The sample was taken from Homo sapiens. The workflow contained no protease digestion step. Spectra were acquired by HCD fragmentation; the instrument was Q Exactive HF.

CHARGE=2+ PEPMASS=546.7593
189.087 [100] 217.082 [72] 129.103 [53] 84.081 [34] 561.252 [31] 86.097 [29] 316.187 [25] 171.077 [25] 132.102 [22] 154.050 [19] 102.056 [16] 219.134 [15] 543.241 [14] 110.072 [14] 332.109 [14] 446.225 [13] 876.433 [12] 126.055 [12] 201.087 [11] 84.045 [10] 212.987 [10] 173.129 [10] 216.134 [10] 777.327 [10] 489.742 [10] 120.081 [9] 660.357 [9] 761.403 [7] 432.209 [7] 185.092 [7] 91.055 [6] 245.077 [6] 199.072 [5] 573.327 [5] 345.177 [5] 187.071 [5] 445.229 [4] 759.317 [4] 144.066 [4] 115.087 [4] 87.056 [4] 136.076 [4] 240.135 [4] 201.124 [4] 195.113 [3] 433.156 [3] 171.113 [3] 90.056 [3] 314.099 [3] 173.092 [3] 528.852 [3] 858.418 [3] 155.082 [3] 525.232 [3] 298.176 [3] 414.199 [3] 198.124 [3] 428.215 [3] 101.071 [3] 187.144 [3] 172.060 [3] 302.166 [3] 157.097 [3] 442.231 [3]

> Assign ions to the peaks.
132.102: y1; 219.134: y2; 316.187: y3; 445.229: y4; 573.327: y5; 660.357: y6; 761.403: y7; 876.433: y8; 217.082: b2; 332.109: b3; 433.156: b4; 777.327: b7; 201.124: y2-H2O; 298.176: y3-H2O; 858.418: y8-H2O; 199.072: b2-H2O; 314.099: b3-H2O; 759.317: b7-H2O; 189.087: a2; 157.097: internal-PS-CO; 185.092: internal-PS; 198.124: internal-SK-H2O; 216.134: internal-SK; 245.077: internal-ED; 345.177: internal-SKE; 432.209: internal-DTSK; 442.231: internal-SKEP; 446.225: internal-TSKE; 84.045: immonium E-H2O; 84.081: immonium K-NH3; 86.097: immonium L/I; 102.056: immonium E

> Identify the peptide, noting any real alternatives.
SEDTSKEPSL
Reliability: confident, 99%

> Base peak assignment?
m/z 189.087, ion a2, the first 2 residues (SE), charge 1+, minus CO.

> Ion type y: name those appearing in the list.
y1, y2, y3, y4, y5, y6, y7 and y8.